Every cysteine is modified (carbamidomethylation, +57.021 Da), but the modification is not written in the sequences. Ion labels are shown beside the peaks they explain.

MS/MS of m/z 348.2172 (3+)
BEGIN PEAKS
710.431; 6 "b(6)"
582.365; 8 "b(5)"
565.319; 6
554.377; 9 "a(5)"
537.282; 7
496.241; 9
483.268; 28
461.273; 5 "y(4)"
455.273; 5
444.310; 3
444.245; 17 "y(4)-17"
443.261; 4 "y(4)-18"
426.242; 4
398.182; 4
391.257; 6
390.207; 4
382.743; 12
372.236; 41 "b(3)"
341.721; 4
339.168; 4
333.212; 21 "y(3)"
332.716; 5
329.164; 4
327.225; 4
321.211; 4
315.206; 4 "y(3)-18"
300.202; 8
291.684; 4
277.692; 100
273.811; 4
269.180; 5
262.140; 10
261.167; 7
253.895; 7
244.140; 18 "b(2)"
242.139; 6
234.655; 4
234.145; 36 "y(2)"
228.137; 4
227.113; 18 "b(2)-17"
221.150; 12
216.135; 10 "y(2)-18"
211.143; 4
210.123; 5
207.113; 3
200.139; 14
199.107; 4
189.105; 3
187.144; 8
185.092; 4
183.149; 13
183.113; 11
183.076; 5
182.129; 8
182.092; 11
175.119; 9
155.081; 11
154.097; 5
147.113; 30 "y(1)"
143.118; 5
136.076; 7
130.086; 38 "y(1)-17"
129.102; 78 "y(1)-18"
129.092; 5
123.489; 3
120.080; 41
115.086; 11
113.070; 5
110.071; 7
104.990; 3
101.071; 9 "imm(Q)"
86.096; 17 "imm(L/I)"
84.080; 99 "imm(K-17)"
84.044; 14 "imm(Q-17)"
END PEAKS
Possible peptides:
1. SRKPIQVSK	99%
Modifications: none
Elemental formula: C45H83N15O13
Error: +0.3 ppm
Explained intensity: 50%
Cleavages seen: 6 of 8
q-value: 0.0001
Protein: IMC sub-compartment protein ISP3 (ISP3, A0A125YUT6)
Protein positions: 27-35
Species: Toxoplasma gondii

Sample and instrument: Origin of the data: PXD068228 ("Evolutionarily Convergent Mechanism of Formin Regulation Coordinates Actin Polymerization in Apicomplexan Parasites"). The sample is from Toxoplasma gondii ME49. The sample: strain: ME49; extract: in-gel tryptic digest. Proteins were digested with trypsin. Spectra were acquired on Orbitrap Eclipse.